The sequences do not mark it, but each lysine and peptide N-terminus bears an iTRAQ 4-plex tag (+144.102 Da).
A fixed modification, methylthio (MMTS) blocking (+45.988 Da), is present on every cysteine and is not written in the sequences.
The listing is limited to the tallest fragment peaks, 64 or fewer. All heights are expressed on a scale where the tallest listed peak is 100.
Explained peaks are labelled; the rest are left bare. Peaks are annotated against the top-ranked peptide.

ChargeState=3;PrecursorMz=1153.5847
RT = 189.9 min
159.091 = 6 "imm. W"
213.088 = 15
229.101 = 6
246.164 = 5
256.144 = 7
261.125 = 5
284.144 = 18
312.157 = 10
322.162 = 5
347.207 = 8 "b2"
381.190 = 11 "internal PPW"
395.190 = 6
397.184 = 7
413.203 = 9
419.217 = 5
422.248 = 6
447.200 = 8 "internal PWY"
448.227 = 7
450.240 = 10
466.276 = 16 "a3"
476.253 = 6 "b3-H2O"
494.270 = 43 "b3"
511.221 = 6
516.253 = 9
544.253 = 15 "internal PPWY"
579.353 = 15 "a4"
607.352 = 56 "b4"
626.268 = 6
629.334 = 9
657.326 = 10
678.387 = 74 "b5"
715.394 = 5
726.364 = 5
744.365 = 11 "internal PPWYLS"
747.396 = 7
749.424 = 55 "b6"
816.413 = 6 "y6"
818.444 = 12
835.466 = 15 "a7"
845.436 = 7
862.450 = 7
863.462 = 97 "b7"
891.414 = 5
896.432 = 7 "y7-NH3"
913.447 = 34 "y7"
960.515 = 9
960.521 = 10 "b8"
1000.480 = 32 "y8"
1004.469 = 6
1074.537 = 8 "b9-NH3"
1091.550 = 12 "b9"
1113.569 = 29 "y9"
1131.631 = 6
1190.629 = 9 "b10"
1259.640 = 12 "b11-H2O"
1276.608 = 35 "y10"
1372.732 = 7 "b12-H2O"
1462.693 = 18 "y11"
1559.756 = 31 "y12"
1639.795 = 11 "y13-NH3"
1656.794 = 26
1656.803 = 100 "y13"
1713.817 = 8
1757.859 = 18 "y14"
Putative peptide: TTFLAANPMVSLPDVTPPWYLSPYYAMLR 0.99
Mods: only the fixed ones
Formula: C161[13C]3H244N35[15N]O42S2
Mass error: -7.3 ppm
Intensity explained: 76%
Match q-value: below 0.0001
Order not fixed by the main ion series: T1-T2, S11-V15, Y24-R29

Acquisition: Sample from Acidithiobacillus ferrooxidans ATCC 53993. The digestion used trypsin. MS used: TripleTOF 5600.